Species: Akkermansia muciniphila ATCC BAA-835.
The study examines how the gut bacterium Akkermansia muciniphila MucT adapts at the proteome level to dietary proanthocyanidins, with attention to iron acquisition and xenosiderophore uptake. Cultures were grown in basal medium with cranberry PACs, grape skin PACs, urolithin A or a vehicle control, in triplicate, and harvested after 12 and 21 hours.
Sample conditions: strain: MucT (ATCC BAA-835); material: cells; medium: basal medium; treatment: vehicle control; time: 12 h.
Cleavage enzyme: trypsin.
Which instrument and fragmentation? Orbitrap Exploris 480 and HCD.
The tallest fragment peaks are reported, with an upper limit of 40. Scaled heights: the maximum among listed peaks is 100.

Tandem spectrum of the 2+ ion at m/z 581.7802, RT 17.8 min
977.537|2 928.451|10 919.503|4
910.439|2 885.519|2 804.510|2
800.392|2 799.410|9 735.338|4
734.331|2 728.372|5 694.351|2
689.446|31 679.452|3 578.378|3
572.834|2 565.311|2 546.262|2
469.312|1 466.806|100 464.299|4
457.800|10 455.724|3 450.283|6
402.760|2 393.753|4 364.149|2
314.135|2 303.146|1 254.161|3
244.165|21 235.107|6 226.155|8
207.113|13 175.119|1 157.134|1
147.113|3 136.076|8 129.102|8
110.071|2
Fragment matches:
129.102	y1-H2O
136.076	imm(Y)
147.113	y1
207.113	a2
235.107	b2
364.149	b3
450.283	y3
455.724	y7-H2O 2+
546.262	y8 2+
565.311	y4
728.372	y5
799.410	y6
910.439	y7-H2O
928.451	y7
Top candidate: AYEAYDFRK
Assignment confidence: 99%
Modified residues: none
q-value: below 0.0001
Order not shown by the fragments: F7-R8